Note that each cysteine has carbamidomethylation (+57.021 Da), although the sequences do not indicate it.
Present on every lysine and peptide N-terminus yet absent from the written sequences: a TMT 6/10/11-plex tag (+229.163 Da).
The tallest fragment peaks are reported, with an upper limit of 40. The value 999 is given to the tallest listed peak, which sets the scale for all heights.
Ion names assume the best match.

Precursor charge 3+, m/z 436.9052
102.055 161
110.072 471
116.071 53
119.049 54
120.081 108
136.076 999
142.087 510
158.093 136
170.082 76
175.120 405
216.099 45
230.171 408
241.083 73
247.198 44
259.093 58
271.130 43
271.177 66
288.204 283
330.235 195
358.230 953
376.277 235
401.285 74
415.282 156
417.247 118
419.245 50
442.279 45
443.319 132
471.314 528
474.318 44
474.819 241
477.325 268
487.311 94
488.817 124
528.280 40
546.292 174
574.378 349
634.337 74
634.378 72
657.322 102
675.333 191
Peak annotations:
m/z 175.120: y(1)
m/z 288.204: y(2)
m/z 417.247: y(3)
m/z 546.292: y(4)
m/z 675.333: y(5)
m/z 358.230: b(1)
m/z 471.314: b(2)
m/z 634.378: b(3)
m/z 158.093: y(1)-NH3
m/z 271.177: y(2)-NH3
m/z 528.280: y(4)-H2O
m/z 657.322: y(5)-H2O
m/z 330.235: a(1)
m/z 443.319: a(2)
m/z 241.083: internal EE-H2O
m/z 259.093: internal EE
m/z 102.055: imm. E
m/z 136.076: imm. Y
m/z 230.171: whole tag
Sequences that fit:
  QLYEEEIR (99%)
Chemical formula: C55[13C]4H94N13[15N]O19 | Matched intensity: 62% | Backbone bonds with an ion: 7 of 7 | Protein match: Keratin, type II cytoskeletal 8 (KRT8, P05787) | Residues: 226-233 | Species: Homo sapiens | Observed mass: 1307.694 Da

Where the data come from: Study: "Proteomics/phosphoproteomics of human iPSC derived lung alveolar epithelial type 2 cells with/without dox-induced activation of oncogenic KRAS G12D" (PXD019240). The sample material stems from Homo sapiens. Conditions of this sample: strain: iPSC line with NKX2-1 GFP and SFTPC tdTomato reporters; material: iPSC-derived alveolar epithelial type 2 cells; genotype: doxycycline-inducible KRAS G12D in AAVS1; extract: whole proteome; tmt mix: doxycycline vs vehicle. Proteolytic enzyme: trypsin. Instrument used: Q Exactive HF-X. These are deconvoluted peaks, so an ion of higher charge, the precursor included, can appear at its 1+ m/z.